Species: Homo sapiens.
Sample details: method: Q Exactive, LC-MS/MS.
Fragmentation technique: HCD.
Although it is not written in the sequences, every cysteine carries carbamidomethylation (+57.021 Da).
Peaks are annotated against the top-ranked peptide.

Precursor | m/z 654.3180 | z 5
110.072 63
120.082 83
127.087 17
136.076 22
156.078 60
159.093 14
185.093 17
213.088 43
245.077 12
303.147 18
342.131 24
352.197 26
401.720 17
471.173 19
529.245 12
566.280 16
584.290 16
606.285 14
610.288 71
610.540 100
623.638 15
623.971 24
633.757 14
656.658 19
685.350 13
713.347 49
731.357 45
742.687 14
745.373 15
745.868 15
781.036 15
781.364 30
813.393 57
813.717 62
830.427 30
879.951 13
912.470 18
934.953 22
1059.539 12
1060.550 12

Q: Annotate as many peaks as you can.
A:
156.078  y1 +H
303.147  y2 +F
529.245  y4 +PE
685.350  y5 +R
813.393  y6 +Q
912.470  y7 +V
1059.539  y8 +F
745.373  y12²⁺
934.953  y16²⁺
623.638  y16³⁺
656.658  y17³⁺ +V
742.687  y19³⁺ +EE
781.036  y20³⁺ +D
352.197  b3 +TIH
584.290  b5 +MT
731.357  b6 +F
830.427  b7 +V
566.280  b5-H2O
713.347  b6-H2O
185.093  int PD-CO
213.088  int PD
245.077  int DE
342.131  int PDE
471.173  int PDEE
110.072  Imm-H
120.082  Imm-F
623.971  y16³⁺+i
745.868  y12²⁺+i
781.364  y20³⁺+i
1060.550  y8+i

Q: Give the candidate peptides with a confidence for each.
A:
1) TIHMTFVPDEEVGGHQGMELFVQRPEFH - near certain, 99%

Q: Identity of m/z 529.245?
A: That peak, m/z 529.245, is y4: the last 4 residues (PEFH), charge 1+.